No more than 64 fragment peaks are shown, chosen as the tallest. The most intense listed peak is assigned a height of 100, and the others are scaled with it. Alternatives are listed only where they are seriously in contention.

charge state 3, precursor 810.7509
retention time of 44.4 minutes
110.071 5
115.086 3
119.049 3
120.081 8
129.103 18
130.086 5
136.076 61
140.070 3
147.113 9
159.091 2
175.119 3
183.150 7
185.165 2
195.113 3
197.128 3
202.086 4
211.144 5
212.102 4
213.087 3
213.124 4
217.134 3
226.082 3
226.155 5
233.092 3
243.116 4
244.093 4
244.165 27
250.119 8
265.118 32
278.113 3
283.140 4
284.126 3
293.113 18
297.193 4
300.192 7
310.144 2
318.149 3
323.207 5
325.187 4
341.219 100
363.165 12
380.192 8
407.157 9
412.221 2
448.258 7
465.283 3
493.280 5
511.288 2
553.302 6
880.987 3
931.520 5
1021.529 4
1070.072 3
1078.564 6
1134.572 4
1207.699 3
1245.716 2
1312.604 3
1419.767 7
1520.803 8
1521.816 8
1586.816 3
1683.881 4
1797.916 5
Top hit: YENYTSSFFIRDIIKPDPPK
P(correct): 0.90
Annotated peaks: 120.081 [immonium F] | 129.103 [y1-18] | 130.086 [y1-17] | 136.076 [immonium Y] | 147.113 [y1] | 195.113 [internal PP] | 213.087 [internal PD] | 226.082 [internal EN-18] | 226.155 [y2-18] | 244.093 [internal EN] | 244.165 [y2] | 250.119 [internal NY-28] | 265.118 [a2] | 278.113 [internal NY] | 293.113 [b2] | 323.207 [y3-18] | 341.219 [y3] | 407.157 [b3] | 553.302 [y5]

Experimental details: Sample conditions: run type: standard. Fragmentation = HCD. Material: synthetic peptides.